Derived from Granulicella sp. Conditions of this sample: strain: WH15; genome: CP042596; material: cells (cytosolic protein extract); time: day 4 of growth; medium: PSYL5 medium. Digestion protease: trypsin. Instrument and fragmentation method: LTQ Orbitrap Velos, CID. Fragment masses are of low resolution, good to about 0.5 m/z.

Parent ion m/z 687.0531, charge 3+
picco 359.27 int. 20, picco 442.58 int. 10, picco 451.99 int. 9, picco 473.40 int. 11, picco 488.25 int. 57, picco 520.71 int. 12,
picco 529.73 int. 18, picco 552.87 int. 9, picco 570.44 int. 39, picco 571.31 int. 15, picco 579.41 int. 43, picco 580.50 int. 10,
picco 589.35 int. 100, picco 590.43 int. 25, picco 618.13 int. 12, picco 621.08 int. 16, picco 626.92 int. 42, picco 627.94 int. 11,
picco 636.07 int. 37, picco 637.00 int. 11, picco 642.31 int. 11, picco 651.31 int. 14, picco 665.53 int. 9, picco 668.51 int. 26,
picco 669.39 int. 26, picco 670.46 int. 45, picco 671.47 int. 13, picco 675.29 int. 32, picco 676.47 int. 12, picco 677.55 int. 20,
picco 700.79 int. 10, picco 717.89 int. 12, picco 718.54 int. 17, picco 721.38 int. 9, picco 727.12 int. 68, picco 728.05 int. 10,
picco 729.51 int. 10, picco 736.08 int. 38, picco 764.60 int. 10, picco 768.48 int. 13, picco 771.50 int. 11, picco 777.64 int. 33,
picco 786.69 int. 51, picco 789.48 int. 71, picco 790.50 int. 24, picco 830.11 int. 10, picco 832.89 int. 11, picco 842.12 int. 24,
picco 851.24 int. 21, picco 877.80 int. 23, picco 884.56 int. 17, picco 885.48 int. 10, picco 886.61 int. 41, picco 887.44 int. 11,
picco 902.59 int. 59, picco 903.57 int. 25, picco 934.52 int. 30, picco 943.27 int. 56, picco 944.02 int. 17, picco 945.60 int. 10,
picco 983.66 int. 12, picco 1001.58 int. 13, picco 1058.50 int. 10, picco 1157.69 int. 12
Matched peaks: 359.27 y3 +ALR, 488.25 y4 +E, 589.35 y5 +T, 789.48 y7 +TV, 902.59 y8 +L, 451.99 y8^2, 1001.58 y9 +V, 729.51 b7, 945.60 b9 +TD, 473.40 b9^2, 1058.50 b10 +L, 529.73 b10^2, 1157.69 b11 +V, 579.41 b11^2, 636.07 b12^2 +L, 736.08 b14^2 +TV, 786.69 b15^2 +T, 851.24 b16^2 +E, 886.61 b17^2 +A, 943.27 b18^2 +L, 771.50 y7-H2O, 884.56 y8-H2O, 570.44 b11-H2O^2, 626.92 b12-H2O^2, 677.55 b13-H2O^2, 727.12 b14-H2O^2, 777.64 b15-H2O^2, 842.12 b16-H2O^2, 590.43 y5 13C, 790.50 y7 13C, 885.48 y8-H2O 13C, 903.57 y8 13C
Hits:
  LREGTTATDLVLTVTEALR [very high]
Monoisotopic mass: 2058.1321 Da | Bonds covered: 10 of 18 | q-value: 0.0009 | Stretches of unproven order: L1-A7, T8-D9, T13-V14